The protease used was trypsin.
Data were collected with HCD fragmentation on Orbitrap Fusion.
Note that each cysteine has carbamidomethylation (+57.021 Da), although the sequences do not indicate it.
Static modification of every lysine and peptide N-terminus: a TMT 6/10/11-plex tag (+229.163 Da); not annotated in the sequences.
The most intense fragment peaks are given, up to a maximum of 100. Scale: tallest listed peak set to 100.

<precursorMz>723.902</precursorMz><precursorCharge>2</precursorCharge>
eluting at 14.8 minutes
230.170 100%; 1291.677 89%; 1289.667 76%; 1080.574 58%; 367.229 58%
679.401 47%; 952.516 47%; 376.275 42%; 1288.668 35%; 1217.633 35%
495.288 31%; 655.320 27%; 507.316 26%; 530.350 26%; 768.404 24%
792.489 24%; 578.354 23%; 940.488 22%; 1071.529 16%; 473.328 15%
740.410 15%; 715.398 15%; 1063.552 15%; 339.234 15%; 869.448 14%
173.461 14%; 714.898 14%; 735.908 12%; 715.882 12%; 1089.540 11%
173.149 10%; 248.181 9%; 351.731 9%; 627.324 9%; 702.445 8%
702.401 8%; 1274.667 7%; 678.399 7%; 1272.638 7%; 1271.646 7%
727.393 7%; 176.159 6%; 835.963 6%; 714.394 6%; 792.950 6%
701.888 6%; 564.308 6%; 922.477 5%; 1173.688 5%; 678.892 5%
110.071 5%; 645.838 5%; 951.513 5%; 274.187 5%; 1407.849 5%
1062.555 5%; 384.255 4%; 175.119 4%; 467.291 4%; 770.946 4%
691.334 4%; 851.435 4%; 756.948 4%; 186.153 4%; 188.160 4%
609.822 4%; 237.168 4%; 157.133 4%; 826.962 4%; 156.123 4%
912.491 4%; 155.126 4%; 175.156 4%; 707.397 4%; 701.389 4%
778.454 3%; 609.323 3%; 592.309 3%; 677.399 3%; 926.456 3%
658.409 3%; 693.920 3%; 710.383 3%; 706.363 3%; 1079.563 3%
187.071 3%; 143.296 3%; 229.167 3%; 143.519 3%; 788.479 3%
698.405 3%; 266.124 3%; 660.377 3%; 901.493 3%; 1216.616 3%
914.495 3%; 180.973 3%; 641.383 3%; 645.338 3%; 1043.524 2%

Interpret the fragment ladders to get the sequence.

The neutral mass of the precursor (m/z 723.902, 2+) is 1445.789 Da.

From a start of water plus a proton (19.018), the y ions read from the C-terminal end:
y1 376.275: +357.257 = K(+229.16)
y2 507.316: +131.041 = M
y3 578.354: +71.038 = A
y4 679.401: +101.047 = T
y5 792.489: +113.088 = L/I
y6 952.516: +160.027 = C(+57.02)
y7 1080.574: +128.058 = Q
Between the last y ion and the whole peptide (MH+): 366.22 = H with the terminal +229.16

b series, read from the N-terminus, starting from a proton (1.007):
b1 367.229: +366.222 = H with the terminal +229.16
b2 495.288: +128.059 = Q
b3 655.320: +160.032 = C(+57.02)
b4 768.404: +113.084 = L/I
b5 869.448: +101.044 = T
b6 940.488: +71.040 = A
b7 1071.529: +131.041 = M
Mass difference, last b ion to MH+ minus H2O: 357.26 = K(+229.16)

The matched peptide reads HQCITAMK and has a calculated mass of 1445.789 Da. Telling L from I takes more than these masses.

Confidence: firm
Peaks accounted for:
Imm-H 110.071
tag ion 230.170
a1 339.234
b1 367.229
y1 376.275
a2 467.291
b2 495.288
y2 507.316
y3 578.354
a3 627.324
b3 655.320
y4 679.401
precursor-H2O^2 714.898
precursor-H2O^2 M+1 715.398
a4 740.410
b4 768.404
y5 792.489
b5-H2O 851.435
b5 869.448
a6 912.491
b6-H2O 922.477
b6 940.488
y6 952.516
y7-H2O 1062.555
y7-NH3 1063.552
b7 1071.529
y7 1080.574